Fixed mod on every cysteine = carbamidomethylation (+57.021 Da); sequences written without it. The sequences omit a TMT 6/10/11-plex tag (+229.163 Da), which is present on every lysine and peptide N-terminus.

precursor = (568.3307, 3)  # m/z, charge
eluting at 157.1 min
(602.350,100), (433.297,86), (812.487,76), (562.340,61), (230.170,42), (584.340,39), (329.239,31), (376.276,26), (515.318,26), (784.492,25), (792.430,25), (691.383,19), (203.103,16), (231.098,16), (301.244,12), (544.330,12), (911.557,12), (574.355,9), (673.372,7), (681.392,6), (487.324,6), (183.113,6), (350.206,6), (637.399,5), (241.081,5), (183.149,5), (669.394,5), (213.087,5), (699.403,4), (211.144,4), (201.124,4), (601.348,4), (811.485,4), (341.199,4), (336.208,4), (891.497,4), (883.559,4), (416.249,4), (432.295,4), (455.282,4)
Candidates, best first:
* VWSPLVTEEGK (confidence 99%)
Modifications: only the fixed ones
Precursor error: -0.3 ppm
Explained intensity: 93%
Species: Homo sapiens
Observed mass: 1701.970 Da
Order not fixed by the main ion series: none
Annotation: y1+ = 376.276, y2+ = 433.297, y3+ = 562.340, y4+ = 691.383, y5+ = 792.430, y6+ = 891.497, b1+ = 329.239, b2+ = 515.318, b3+ = 602.350, b4+ = 699.403, b5+ = 812.487, b6+ = 911.557, y3-H2O+ = 544.330, y4-H2O+ = 673.372, b3-H2O+ = 584.340, b4-H2O+ = 681.392, a1+ = 301.244, a2+ = 487.324, a3+ = 574.355, a5+ = 784.492, a6+ = 883.559, VT-H2O internal = 183.113, PL-CO internal = 183.149, VT internal = 201.124, TE-CO internal = 203.103, PL internal = 211.144, TE-H2O internal = 213.087, TE internal = 231.098, intact tag = 230.170

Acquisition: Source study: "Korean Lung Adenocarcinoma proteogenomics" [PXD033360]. The sample was prepared from Homo sapiens. The sample: material: lung tissue; clinical group: never-smoker lung adenocarcinoma without EGFR or ALK alteration; extract: tryptic peptides, high-pH reversed-phase fraction, global proteome; fraction: 9. Digested with trypsin. The fragmentation method was HCD, and the measurements were made on Q Exactive.